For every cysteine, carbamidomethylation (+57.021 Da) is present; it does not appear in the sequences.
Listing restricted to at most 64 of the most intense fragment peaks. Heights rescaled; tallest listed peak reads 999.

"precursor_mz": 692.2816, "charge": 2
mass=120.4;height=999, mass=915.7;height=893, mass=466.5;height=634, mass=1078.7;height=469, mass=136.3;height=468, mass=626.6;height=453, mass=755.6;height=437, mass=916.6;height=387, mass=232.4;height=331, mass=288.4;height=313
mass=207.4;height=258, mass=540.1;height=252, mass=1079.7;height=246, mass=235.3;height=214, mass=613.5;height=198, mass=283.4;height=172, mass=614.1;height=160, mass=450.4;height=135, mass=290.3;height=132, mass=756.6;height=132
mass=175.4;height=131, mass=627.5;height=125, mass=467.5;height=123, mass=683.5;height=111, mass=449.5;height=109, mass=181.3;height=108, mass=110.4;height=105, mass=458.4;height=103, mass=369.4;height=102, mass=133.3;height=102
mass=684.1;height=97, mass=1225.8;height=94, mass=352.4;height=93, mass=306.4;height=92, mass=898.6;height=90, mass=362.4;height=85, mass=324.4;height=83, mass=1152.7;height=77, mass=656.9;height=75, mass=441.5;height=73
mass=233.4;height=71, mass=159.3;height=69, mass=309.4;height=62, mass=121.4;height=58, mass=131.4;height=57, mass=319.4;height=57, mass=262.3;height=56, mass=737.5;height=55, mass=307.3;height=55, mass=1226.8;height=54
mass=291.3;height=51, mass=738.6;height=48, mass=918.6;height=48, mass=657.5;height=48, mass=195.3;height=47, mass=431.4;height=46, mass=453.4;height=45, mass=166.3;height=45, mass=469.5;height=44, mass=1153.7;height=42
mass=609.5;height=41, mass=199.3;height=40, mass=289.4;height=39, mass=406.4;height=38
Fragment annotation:
175.4: y1
232.4: y2
369.4: y3
466.5: y4
626.6: y5
755.6: y6
915.7: y7
458.4: y7++
1078.7: y8
540.1: y8++
1225.8: y9
613.5: y9++
656.9: y10++
159.3: b2
306.4: b3
469.5: b4
918.6: b7
1152.7: b9
352.4: y3-NH3
609.5: y5-NH3
737.5: y6-H2O
898.6: y7-NH3
288.4: b3-H2O
131.4: a2
441.5: a4
449.5: y4-NH3 or y7-H2O++
683.5: precursor-H2O++
110.4: H immonium
120.4: F immonium
136.3: Y immonium
467.5: y4 M+1
627.5: y5 M+1
756.6: y6 M+1
916.6: y7 M+1
1079.7: y8 M+1
1153.7: b9 M+1
1226.8: y9 M+1
Proposed peptide: ASFYCECPHGR (almost certain, 99%)
PTMs: only the fixed ones; Theoretical neutral mass: 1382.5496 Da; Intensity explained: 78%; Bond coverage: 10 of 10; Peptide ends: one end was not made by the enzyme; Stretches of unproven order: none

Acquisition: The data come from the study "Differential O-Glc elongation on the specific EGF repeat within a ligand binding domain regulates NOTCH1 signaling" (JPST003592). Species in the dataset: Homo sapiens and Mus musculus. The protein sample was treated with trypsin for digestion. Instrument = Orbitrap Fusion; fragmentation = HCD. Fragment tolerance: 0.5 m/z.